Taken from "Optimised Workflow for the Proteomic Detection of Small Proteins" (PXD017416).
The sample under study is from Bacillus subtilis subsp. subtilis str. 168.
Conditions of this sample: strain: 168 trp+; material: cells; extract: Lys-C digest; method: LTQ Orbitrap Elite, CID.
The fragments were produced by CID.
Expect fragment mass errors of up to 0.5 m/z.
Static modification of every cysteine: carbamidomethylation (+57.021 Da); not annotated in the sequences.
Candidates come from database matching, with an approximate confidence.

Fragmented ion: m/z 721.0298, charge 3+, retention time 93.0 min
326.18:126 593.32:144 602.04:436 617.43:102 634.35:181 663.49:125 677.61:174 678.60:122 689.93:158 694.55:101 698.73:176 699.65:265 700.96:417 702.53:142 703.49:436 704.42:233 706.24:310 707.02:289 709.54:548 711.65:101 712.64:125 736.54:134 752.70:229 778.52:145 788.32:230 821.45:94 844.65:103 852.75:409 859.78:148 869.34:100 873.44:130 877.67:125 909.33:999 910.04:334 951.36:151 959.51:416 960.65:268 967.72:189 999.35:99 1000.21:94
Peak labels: -
Best candidate: no peptide assigned